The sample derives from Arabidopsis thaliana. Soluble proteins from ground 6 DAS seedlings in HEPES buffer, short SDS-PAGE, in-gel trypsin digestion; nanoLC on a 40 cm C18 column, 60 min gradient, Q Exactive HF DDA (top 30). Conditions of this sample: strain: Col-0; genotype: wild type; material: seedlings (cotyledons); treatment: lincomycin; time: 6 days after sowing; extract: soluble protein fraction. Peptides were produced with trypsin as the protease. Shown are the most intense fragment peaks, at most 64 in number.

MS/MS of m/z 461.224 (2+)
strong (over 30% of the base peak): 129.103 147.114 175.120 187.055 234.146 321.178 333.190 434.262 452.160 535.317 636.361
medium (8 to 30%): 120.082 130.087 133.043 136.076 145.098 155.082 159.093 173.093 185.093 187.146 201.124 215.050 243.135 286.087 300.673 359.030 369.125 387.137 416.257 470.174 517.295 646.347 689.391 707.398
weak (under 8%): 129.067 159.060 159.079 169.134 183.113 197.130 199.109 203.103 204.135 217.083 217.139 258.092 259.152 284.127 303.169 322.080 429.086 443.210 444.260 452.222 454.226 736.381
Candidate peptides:
- C(pyrocam)AATTLSSK - likely, 75%
Neutral mass: 920.433 Da
Marked peaks: 321.178 y3 | 535.317 y5 | 129.103 y1-H2O | 636.361 y6 | 434.262 y4 | 234.146 y2 | 187.055 a2 | 147.114 y1 | 286.087 b3 | 130.087 y1-NH3 | 470.174 b5-H2O | 173.093 internal AT | 145.098 internal AT-CO | 707.398 y7 | 215.050 b2 | 387.137 b4 | 689.391 y7-H2O | 369.125 b4-H2O | 185.093 internal TT-H2O | 517.295 y5-H2O | 201.124 internal LS | 416.257 y4-H2O | 155.082 internal AT-H2O | 258.092 a3 | 452.222 p-H2O++ | 203.103 internal TT | 303.169 y3-H2O | 183.113 internal LS-H2O | 259.152 y5-H2O++